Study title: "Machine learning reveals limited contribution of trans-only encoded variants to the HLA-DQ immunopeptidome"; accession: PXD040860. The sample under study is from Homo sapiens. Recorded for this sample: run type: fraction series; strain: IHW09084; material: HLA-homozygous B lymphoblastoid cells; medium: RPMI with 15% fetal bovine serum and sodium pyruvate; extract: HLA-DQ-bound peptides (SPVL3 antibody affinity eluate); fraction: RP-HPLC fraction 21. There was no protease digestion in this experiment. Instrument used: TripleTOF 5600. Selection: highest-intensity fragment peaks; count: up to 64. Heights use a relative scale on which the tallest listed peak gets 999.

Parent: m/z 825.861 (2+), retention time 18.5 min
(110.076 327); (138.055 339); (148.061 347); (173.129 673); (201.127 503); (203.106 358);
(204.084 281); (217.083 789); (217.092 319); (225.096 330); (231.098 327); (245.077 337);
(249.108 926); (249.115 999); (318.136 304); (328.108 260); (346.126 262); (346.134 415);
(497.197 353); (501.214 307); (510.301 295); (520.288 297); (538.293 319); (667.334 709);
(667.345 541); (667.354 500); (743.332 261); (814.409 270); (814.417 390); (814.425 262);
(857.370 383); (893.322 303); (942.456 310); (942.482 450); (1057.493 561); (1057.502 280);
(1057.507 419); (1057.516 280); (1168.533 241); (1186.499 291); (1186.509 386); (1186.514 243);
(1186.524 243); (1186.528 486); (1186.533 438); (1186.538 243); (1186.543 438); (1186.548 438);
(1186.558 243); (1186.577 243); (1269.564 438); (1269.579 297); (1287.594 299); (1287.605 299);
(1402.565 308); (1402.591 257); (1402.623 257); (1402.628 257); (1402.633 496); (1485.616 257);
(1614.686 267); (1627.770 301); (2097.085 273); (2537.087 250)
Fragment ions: 148.061 y1 | 249.108 y2 | 201.127 b2 | 538.293 b5 | 667.345 b6 | 814.409 b7 | 942.456 b8 | 1057.493 b9 | 1186.538 b10 | 1287.594 b11 | 1402.623 b12 | 231.098 y2-18 | 346.126 y3-18 | 520.288 b5-18 | 1168.533 b10-18 | 1269.579 b11-18 | 743.332 b13-18^2 | 173.129 a2 | 510.301 a5
Assignment: SLLSHEFQDETDTE (high)
Molecular formula: C69H103N17O30; Theoretical neutral mass: 1649.7057 Da; Species: Homo sapiens; Measured neutral mass: 1649.707 Da; Order taken from the database: S1-L2, L3-H5